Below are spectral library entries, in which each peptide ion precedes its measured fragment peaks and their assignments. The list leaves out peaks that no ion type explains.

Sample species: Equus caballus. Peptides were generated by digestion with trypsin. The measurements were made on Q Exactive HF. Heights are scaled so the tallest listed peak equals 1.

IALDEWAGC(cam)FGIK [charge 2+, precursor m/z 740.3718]
130.087 : 0.15 [y1-NH3] / 147.113 : 0.15 [y1] / 157.134 : 0.77 [a2] / 159.092 : 0.18 [immonium W] / 185.129 : 1.00 [b2]
229.119 : 0.16 [int(LD)] / 245.077 : 0.20 [int(DE)] / 289.097 : 0.18 [int(AGC(cam))] / 358.161 : 0.17 [int(LDE)] / 464.288 : 0.19 [y4]
681.337 : 0.60 [y6] / 752.376 : 0.25 [y7] / 938.455 : 0.23 [y8] / 1295.603 : 0.16 [y11]
Est. probability: 0.99

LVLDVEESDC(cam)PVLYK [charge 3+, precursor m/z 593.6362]
130.086 : 0.13 [y1-NH3] / 133.043 : 0.41 [immonium C(cam)] / 136.076 : 0.38 [immonium Y] / 147.113 : 0.46 [y1] / 185.165 : 1.00 [a2]
213.160 : 0.70 [b2] / 310.177 : 0.60 [y2] / 310.213 : 0.43 [int(PVL)] / 326.245 : 0.11 [b3] / 328.186 : 0.47 [int(VLD)]
357.160 : 0.16 [int(C(cam)PV)] / 423.260 : 0.47 [y3] / 441.269 : 0.16 [b4] / 457.228 : 0.15 [int(LDVE)] / 619.381 : 0.56 [y5]
669.378 : 0.08 [b6] / 779.409 : 0.15 [y6]
Est. probability: 0.99

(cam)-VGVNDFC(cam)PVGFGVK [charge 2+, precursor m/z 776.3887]
130.087 : 0.05 [y1-NH3] / 133.043 : 0.03 [immonium C(cam)] / 147.112 : 0.09 [y1] / 157.097 : 0.03 [b1] / 186.124 : 0.22 [a2]
214.119 : 1.00 [b2] / 230.078 : 0.05 [int(ND)] / 263.102 : 0.04 [int(DF)] / 303.204 : 0.13 [y3] / 313.187 : 0.10 [b3]
329.146 : 0.03 [int(VND)] / 377.146 : 0.03 [int(NDF)] / 450.271 : 0.11 [y4] / 458.241 : 0.04 [int(PVGFG)] / 507.293 : 0.30 [y5]
542.254 : 0.06 [b5] / 557.310 : 0.04 [int(PVGFGV)] / 703.415 : 0.40 [y7] / 863.443 : 0.10 [y8] / 1010.510 : 0.16 [y9]
1239.585 : 0.05 [y11] / 1395.671 : 0.04 [y13]
Est. probability: 0.90

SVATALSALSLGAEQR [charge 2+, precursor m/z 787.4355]
155.082 : 0.19 [int(AT-H2O)] / 159.113 : 0.49 [a2] / 173.092 : 0.23 [int(AT)] / 175.120 : 0.29 [y1] / 187.108 : 0.55 [b2]
240.135 : 0.07 [b3-H2O] / 258.146 : 0.26 [b3] / 303.178 : 0.42 [y2] / 341.182 : 0.34 [b4-H2O] / 412.219 : 0.23 [b5-H2O]
430.232 : 0.06 [b5] / 503.257 : 0.07 [y4] / 525.303 : 0.06 [b6-H2O] / 560.280 : 0.36 [y5] / 673.360 : 0.07 [y6]
760.394 : 0.45 [y7] / 873.481 : 0.48 [y8] / 944.518 : 0.49 [y9] / 1031.550 : 1.00 [y10] / 1144.639 : 0.51 [y11]
1215.672 : 0.27 [y12]
Est. probability: 0.99